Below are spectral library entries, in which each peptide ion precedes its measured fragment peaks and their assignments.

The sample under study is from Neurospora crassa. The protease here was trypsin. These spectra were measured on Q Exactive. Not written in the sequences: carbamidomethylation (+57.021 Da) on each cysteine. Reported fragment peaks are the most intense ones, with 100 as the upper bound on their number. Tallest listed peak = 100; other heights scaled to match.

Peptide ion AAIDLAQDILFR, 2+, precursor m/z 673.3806
101.071[17] [immonium Q] 102.055[17] 104.053[10] 110.072[35] 115.087[39] [a_2] 116.071[10] 120.081[100] [immonium F] 129.102[63] 130.065[10] 130.086[12]
136.076[70] 141.102[7] 143.081[41] [b_2] 143.118[14] 147.113[18] 155.081[9] 157.133[20] [AI-28 internal] 158.092[12] [y_1-17] 159.077[6] 159.091[45]
169.133[6] 171.091[19] 171.113[9] 173.128[11] 175.119[66] [y_1] 183.113[14] 183.149[17] 184.073[24] 185.129[19] [AI internal] 185.164[12]
187.071[7] 187.108[8] 187.144[21] 188.070[6] 197.128[9] 199.107[6] 199.180[14] [IL-28 internal] 200.139[6] 201.123[54] [ID-28 internal] 207.113[9]
211.144[27] 212.103[6] 213.087[8] 215.139[17] 226.118[14] 226.154[6] 227.175[6] [IL internal] 228.134[6] 229.118[58] [ID internal] 233.165[8]
235.106[9] 240.134[7] 244.092[7] [QD internal] 244.165[16] 249.098[6] 256.165[15] [b_3] 258.108[7] 258.145[8] 296.196[7] 300.120[7]
300.155[62] [AID internal] 301.187[7] 305.159[11] [y_2-17] 306.145[6] 307.141[6] 315.129[13] [AQD internal] 322.186[22] [y_2] 342.205[12] 357.176[8] [QDI internal] 371.192[53] [b_4]
397.207[7] 399.186[8] 400.232[10] 418.244[7] [y_3-17] 422.208[11] 428.214[9] [DLAQ internal] 435.272[25] [y_3] 442.226[9] 456.279[7] 468.207[6]
537.230[11] 548.355[60] [y_4] 598.314[6] 616.279[6] 634.285[23] 663.382[29] [y_5] 680.354[8] 773.430[6] [y_6-18] 774.415[11] [y_6-17] 791.440[57] [y_6]
817.478[6] 827.434[12] 845.448[7] [y_7-17] 862.477[99] [y_7] 864.471[8] 975.560[45] [y_8] 1035.555[6] 1073.559[6] [y_9-17] 1090.587[69] [y_9] 1203.658[7]
Conf.: 99%

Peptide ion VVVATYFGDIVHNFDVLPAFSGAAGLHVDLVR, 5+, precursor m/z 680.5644
110.072[22] [immonium H] 120.081[83] [immonium F] 136.076[25] [immonium Y] 141.102[53] [PA-28 internal] 143.118[12] [VA-28 internal] 145.061[6] [SG internal] 145.097[7] [AT-28 internal] 155.081[5] [AT-18 internal] 169.097[72] [PA internal] 171.113[16] [VA internal]
171.149[93] [a_2] 173.092[7] [AT internal] 175.119[27] [y_1] 183.149[5] [LP-28 internal] 184.073[5] 191.118[9] [AF-28 internal] 199.144[100] [b_2] 207.113[9] [FS-28 internal] 211.144[6] [LP internal] 216.097[11] [SGA internal]
219.112[5] [AF internal] 227.102[8] 235.107[8] [FS internal] 237.121[17] [TY-28 internal] 253.190[9] 254.149[13] [VAT-18 internal] 265.117[6] [TY internal] 270.181[10] [VVA internal] 272.158[11] [VAT internal] 274.118[7] [FSG-18 internal]
274.187[7] [y_2] 283.143[5] 287.135[7] [SGAA internal] 292.128[7] [FSG internal] 298.212[34] [b_3] 316.165[18] [PAF internal] 318.145[11] 340.188[7] 353.219[11] 363.166[5] [AFSG internal]
369.249[11] [b_4] 369.716[23] [y_6^2+] 371.227[8] [VVAT internal] 385.183[4] 387.271[35] [y_3] 403.196[8] [PAFS internal] 417.208[7] 452.287[10] [b_5-18] 454.768[14] [y_8^2+] 455.227[5]
460.219[5] [PAFSG internal] 470.298[6] [b_5] 490.287[18] [y_9^2+] 502.298[26] [y_4] 503.943[31] [y_15^3+] 514.203[17] [HNFD internal] 516.281[7] 525.806[10] [y_10^2+] 531.256[5] [PAFSGA internal] 534.290[6]
554.316[33] [y_11^2+] 597.832[48] [y_12^2+] 601.366[36] [y_5] 613.271[15] 615.354[11] [b_6-18] 662.361[6] [y_13-18^2+] 669.335[4] 671.366[51] [y_13^2+] 706.884[22] [y_14^2+] 726.361[9]
731.342[7] 738.425[58] [y_6] 740.330[8] 740.846[6] 742.426[6] 742.927[6] 746.410[5] [y_15-18^2+] 755.411[49] [y_15^2+] 783.373[6] 830.398[5]
839.917[4] 841.383[5] 851.511[13] [y_7] 898.402[24] 908.531[53] [y_8] 979.568[36] [y_9] 997.473[9] 1039.628[14] 1045.474[25] 1050.606[12] [y_10]
1107.625[25] [y_11] 1109.620[5] 1144.548[9] 1194.661[20] [y_12] 1208.535[10] 1307.606[5] 1309.593[13] 1341.730[7] [y_13] 1380.630[8] 1479.682[8]
Conf.: 99%

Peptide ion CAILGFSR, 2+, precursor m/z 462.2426
101.071[5] 102.055[10] 104.053[9] 110.071[14] 112.087[9] [immonium R-17] 113.071[19] 115.087[3] 116.017[3] 116.071[6] 120.081[62] [immonium F]
129.102[47] 130.086[13] 133.043[24] [a_1] 136.076[16] 141.066[26] 143.118[8] 144.081[7] 147.113[27] 155.081[3] 155.118[33]
157.109[3] [y_1-18] 157.133[19] [AI-28 internal] 158.092[13] [y_1-17] 159.058[7] 159.092[3] 161.038[6] 169.134[16] 171.092[10] 173.092[12] 173.129[14]
175.119[39] [y_1] 183.113[3] 185.128[10] [AI internal] 186.070[6] 186.088[3] 187.053[17] 197.128[14] 199.087[2] 199.181[9] [IL-28 internal] 201.087[11]
201.124[8] 203.121[25] 204.080[100] [a_2] 207.112[2] [FS-28 internal] 214.065[4] [b_2-18] 215.048[3] 227.175[5] [IL internal] 231.113[9] 232.052[3] 232.075[78] [b_2]
233.165[2] 235.107[7] [FS internal] 240.098[2] 240.134[3] 245.124[17] [y_2-17] 249.123[10] 258.144[8] 261.157[3] 262.152[7] [y_2] 276.155[7]
277.117[2] 284.197[3] [ILG internal] 288.157[2] 292.132[3] 292.166[5] 300.139[3] 305.161[2] 317.164[8] [a_3] 322.186[6] 325.223[3]
326.170[6] 343.234[26] 345.159[34] [b_3] 392.194[6] [y_3-17] 409.218[8] [y_3] 431.203[3] 435.271[5] 449.212[7] [y_4-17] 456.254[7] 466.240[67] [y_4]
471.327[6] 472.275[10] 557.301[7] 562.300[9] [y_5-17] 563.326[7] 564.322[2] 579.325[88] [y_5] 585.292[16] 587.296[2] 656.372[5]
657.367[3] 675.377[5] [y_6-17] 684.363[8] 692.403[63] [y_6] 694.391[2] 721.426[10] 763.445[18] [y_7] 769.450[2] 823.417[11] 824.407[6]
Conf.: 99%